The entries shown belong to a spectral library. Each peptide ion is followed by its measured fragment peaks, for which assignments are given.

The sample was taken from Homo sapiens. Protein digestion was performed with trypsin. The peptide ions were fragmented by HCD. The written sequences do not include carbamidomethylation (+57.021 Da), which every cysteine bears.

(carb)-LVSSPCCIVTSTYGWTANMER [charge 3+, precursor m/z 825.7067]
228.170 <8>[a2] 256.129 <6>
256.165 <64>[b2] 258.090 <13>[int PC]
282.180 <6> 304.161 <7>[y2]
325.186 <35>[b3-H2O] 327.110 <6>
343.197 <12>[b3] 412.218 <29>[b4-H2O]
418.120 <18>[int PCC] 435.200 <8>[y3]
440.196 <9> 531.203 <23>[int PCCI]
549.244 <18>[y4] 618.234 <6>
620.281 <32>[y5] 630.271 <25>[int PCCIV]
713.310 <7> 717.305 <6>
721.328 <50>[y6] 731.315 <10>[int PCCIVT]
785.462 <8> 804.335 <11>
805.949 <10> 806.454 <12>
818.359 <11> 907.405 <35>[y7]
964.427 <100>[y8] 985.576 <6>
1023.445 <19>[y17++] 1086.625 <6>
1127.492 <42>[y9] 1228.538 <21>[y10]
1279.553 <6> 1315.570 <27>[y11]
1416.613 <43>[y12] 1515.683 <24>[y13]
1628.777 <7>[y14] 1788.797 <6>[y15]
Posterior probability: 99%

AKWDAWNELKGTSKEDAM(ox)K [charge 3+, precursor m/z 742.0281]
70.066 <2> 72.081 <2>
84.081 <16>[imm(K-NH3)] 86.097 <12>[imm(L/I)]
110.071 <2> 129.102 <100>[y1-H2O]
130.086 <2>[y1-NH3] 136.076 <2>
147.113 <4>[y1] 159.091 <6>[imm(W)]
183.113 <4>[b2-NH3] 187.144 <3>
200.139 <26>[b2] 215.139 <2>
217.137 <3> 233.130 <2>
239.150 <2> 272.170 <3>
278.190 <2> 294.148 <3>[y2]
299.063 <2> 365.184 <5>[y3]
373.147 <2>[int WDA] 386.219 <6>[b3]
411.186 <2> 480.210 <2>[y4]
501.247 <3>[b4] 555.776 <2>[y10++]
598.801 <2> 612.324 <2>[y11++]
697.019 <2> 718.353 <4>[y18+++]
720.696 <5>[prec-CH4SO+++] 736.016 <2>[prec-H2O+++]
736.350 <3>[prec-NH3+++] 827.406 <2>
862.412 <2>[y15++] 919.937 <2>[y16++]
981.468 <2> 1012.969 <3>[y17++]
Posterior probability: 99%

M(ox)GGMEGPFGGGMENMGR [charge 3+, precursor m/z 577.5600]
110.072 <15> 113.072 <13>
120.081 <100>[imm(F)] 127.087 <15>
133.061 <22> 147.113 <15>
161.075 <14>[int GM-CO] 172.072 <22>[int GGG]
175.119 <26>[y1] 189.070 <13>[int GM]
201.124 <29> 203.085 <15>
205.065 <17>[b2] 217.133 <18>
219.150 <19> 229.118 <15>
232.141 <30>[y2] 243.110 <19>
244.166 <23> 247.145 <20>
251.151 <27> 262.086 <25>[b3]
355.071 <58> 363.181 <18>[y3]
364.232 <16> 430.138 <24>
454.974 <36> 465.956 <16>
477.225 <54>[y4] 490.292 <15>
515.193 <21>[b6-CH4SO] 561.180 <21>[b6-H2O]
579.191 <66>[b6] 588.255 <16>[y5-H2O]
606.268 <81>[y5] 737.306 <21>[y6]
794.326 <34>[y7] 851.339 <34>
908.373 <90>[y9] 1055.440 <26>[y10]
Posterior probability: 85%